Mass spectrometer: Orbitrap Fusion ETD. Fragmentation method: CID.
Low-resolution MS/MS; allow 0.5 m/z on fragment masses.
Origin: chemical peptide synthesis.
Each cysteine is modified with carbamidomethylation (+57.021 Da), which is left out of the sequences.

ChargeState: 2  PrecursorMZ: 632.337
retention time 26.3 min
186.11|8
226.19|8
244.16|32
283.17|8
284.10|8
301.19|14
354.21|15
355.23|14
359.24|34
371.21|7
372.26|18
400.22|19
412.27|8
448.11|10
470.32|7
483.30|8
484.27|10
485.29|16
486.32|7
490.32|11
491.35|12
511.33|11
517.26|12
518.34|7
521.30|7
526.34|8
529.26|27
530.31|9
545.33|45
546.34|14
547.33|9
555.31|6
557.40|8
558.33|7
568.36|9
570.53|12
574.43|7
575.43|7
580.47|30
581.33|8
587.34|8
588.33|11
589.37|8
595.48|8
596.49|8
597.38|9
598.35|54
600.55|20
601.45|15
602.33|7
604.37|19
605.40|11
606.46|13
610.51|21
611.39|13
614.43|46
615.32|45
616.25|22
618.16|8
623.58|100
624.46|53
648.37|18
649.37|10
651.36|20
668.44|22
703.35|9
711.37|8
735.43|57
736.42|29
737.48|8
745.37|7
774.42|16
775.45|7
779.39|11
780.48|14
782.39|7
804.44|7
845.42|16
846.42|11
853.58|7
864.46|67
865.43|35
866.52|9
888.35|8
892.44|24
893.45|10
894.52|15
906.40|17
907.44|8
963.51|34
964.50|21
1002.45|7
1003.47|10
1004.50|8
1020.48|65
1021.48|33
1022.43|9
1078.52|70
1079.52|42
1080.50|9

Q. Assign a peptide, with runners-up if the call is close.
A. GKDVESYLQPK, very likely

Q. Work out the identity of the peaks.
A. 623.58: p-H2O²⁺, 1078.52: y9, 864.46: y7, 1020.48: b9, 735.43: y6, 1079.52: y9 iso1, 865.43: y7 iso1, 963.51: y8, 1021.48: b9 iso1, 244.16: y2, 736.42: y6 iso1, 529.26: b5, 892.44: b8, 964.50: y8 iso1, 400.22: b4, 648.37: y5, 372.26: y3, 485.29: y4, 354.21: y3-H2O, 301.19: b3, 779.39: b7, 588.33: a6, 893.45: b8 iso1, 1003.47: b9-NH3, 649.37: y5 iso1, 530.31: b5 iso1, 186.11: b2, 283.17: b3-H2O, 226.19: y2-H2O, 1004.50: b9-NH3 iso1, 486.32: y4 iso1, 1002.45: b9-H2O

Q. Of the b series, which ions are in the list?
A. b2, b3, b4, b5, b7, b8 and b9.

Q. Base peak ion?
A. m/z 623.58 = p-H2O²⁺; the whole peptide after loss of water.